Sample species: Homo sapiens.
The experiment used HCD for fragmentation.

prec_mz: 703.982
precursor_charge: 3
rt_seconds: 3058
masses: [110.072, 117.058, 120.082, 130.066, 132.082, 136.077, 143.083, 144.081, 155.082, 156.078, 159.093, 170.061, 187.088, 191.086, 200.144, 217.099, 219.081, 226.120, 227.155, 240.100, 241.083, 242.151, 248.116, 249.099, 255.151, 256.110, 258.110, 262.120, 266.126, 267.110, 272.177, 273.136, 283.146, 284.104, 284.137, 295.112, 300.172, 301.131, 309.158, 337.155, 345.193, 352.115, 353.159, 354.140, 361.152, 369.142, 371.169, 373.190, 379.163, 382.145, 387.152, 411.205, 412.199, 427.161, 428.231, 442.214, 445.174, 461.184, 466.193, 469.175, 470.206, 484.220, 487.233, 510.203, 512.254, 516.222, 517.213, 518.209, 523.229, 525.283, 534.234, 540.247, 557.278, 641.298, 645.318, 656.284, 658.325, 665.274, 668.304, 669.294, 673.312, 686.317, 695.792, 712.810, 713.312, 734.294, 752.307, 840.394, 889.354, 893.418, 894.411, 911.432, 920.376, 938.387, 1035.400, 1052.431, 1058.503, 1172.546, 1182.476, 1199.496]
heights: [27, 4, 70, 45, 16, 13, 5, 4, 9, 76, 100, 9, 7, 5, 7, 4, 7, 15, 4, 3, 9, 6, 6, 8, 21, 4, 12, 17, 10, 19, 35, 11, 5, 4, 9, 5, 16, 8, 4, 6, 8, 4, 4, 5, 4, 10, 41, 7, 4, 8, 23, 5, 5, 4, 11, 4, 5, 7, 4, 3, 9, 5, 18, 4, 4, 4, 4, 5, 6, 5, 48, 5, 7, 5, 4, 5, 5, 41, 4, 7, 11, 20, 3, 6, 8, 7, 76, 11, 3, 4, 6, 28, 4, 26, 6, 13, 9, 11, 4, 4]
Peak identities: 156.078 y1 +H; 284.137 y2 +Q; 371.169 y3 +S; 534.234 y4 +Y; 665.274 y5 +M; 752.307 y6 +S; 938.387 y7 +W; 1052.431 y8 +N; 1199.496 y9 +F; 712.810 y12++ +PGA; 300.172 b2 +WL; 428.231 b3 +Q; 557.278 b4 +E; 686.317 b5 +E; 840.394 b7 +PG; 911.432 b8 +A; 1058.503 b9 +F; 1172.546 b10 +N; 266.126 y2-H2O; 267.110 y2-NH3; 353.159 y3-H2O; 354.140 y3-NH3; 516.222 y4-H2O; 734.294 y6-H2O; 920.376 y7-H2O; 461.184 y7-NH3++; 1035.400 y8-NH3; 518.209 y8-NH3++; 1182.476 y9-NH3; 411.205 b3-NH3; 540.247 b4-NH3; 668.304 b5-H2O; 669.294 b5-NH3; 893.418 b8-H2O; 894.411 b8-NH3; 272.177 a2; 658.325 a5; 155.082 internal PG; 191.086 internal SM-CO; 219.081 internal SM; 226.120 internal PGA; 240.100 internal QE-H2O; 242.151 internal LQ; 258.110 internal QE; 262.120 internal FN; 273.136 internal NW-CO; 295.112 internal MY; 301.131 internal NW; 361.152 internal YSQ-H2O; 369.142 internal QEE-H2O; 373.190 internal PGAF; 379.163 internal YSQ; 382.145 internal SMY; 387.152 internal QEE; 469.175 internal SMYS; 487.233 internal PGAFN; 510.203 internal MYSQ; 673.312 internal PGAFNW; 110.072 imm. H; 120.082 imm. F; 136.077 imm. Y; 159.093 imm. W; 713.312 y12++ 13C
Match: WLQEEPGAFNWSMYSQH
Probability correct: 0.99
PTMs: none
Calculated monoisotopic mass: 2108.9051 Da
Protein's organism: Homo sapiens
Measured neutral mass: 2108.924 Da
Residues the ladder does not order: W1-L2, P6-G7